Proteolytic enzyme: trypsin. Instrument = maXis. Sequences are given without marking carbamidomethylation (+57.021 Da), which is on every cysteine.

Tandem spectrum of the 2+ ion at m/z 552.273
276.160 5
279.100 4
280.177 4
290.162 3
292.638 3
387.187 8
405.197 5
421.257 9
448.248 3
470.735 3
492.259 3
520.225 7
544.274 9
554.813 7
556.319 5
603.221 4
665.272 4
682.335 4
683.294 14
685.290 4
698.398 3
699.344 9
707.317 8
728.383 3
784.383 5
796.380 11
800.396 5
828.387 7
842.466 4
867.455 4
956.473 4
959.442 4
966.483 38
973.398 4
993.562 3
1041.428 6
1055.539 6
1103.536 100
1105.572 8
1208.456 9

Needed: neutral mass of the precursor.
1102.531 Da; that is (m/z − 1.00728) times 2.

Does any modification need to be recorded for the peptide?
Nope.

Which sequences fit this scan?
- HGILYDEEK | 99%

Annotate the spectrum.
276.16: y2
405.20: y3
520.23: y4
683.29: y5
796.38: y6
966.48: y8
421.26: b4
699.34: b6
828.39: b7
387.19: y3-H2O
665.27: y5-H2O
290.16: b3-H2O
280.18: a3
800.40: a7
1103.54: p

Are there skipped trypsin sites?
Zero.

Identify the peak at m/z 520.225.
m/z 520.225, ion y4, the last 4 residues (DEEK), charge 1+.

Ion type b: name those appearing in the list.
b4, b6 and b7.

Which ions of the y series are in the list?
y2, y3, y4, y5, y6 and y8.